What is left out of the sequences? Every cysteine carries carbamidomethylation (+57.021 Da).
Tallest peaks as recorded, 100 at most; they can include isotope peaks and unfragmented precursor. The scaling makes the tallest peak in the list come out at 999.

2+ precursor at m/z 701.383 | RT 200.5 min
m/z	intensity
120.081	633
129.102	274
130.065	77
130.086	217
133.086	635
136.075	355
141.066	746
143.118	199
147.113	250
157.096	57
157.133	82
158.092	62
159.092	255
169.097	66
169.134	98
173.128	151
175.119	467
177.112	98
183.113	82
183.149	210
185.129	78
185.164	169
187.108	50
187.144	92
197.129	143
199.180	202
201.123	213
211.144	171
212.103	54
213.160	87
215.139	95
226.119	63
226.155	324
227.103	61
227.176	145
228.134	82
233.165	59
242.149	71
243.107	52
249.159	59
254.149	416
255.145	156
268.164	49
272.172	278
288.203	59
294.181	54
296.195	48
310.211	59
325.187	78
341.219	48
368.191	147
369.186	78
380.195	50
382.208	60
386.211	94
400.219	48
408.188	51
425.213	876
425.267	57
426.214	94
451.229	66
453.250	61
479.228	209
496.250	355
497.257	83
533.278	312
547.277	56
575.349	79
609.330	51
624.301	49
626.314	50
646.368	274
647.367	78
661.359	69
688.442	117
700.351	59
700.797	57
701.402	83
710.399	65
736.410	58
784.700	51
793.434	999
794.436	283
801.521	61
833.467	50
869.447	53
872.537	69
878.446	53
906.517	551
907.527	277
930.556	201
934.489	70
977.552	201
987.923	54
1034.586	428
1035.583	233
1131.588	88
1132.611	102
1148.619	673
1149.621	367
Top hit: [+43.0058]-PINGAIFIFNPR 99%
Chemical formula: C66H100N18O16
Explained intensity: 60%
Bonds covered: 11 of 11
Protein match: Pre-mRNA-processing-splicing factor 8 (PRPF8, Q6P2Q9)
Protein positions: 1802-1813
Organism: Homo sapiens
Neutral mass: 1400.751 Da
What each peak is: 175.119 (y1), 272.172 (y2), 386.211 (y3), 533.278 (y4), 646.368 (y5), 793.434 (y6), 906.517 (y7), 977.552 (y8), 1034.586 (y9), 1148.619 (y10), 141.066 (b1), 254.149 (b2), 368.191 (b3), 425.213 (b4), 496.250 (b5), 609.330 (b6), 158.092 (y1-NH3), 255.145 (y2-NH3), 369.186 (y3-NH3), 1131.588 (y10-NH3), 408.188 (b4-NH3), 479.228 (b5-NH3), 226.155 (a2), 157.133 (internal-AI-CO), 185.129 (internal-AI), 212.103 (internal-NP), 228.134 (internal-IN), 242.149 (internal-GAI), 243.107 (internal-NGA), 120.081 (Imm-F), 426.214 (b4 13C), 497.257 (b5 13C), 647.367 (y5 13C), 794.436 (y6 13C), 907.527 (y7 13C), 1035.583 (y9 13C), 1149.621 (y10 13C)

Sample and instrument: In terms of species, the sample is from Homo sapiens. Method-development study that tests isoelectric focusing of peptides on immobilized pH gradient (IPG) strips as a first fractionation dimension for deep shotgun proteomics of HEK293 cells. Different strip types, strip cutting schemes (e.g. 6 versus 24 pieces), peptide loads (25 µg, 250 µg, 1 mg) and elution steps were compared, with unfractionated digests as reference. Sample details: run type: fraction series; strain: HEK293; material: cells; dose: 250 µg peptide; fraction: 05. The protease used was trypsin. For these spectra the fragmentation method was HCD.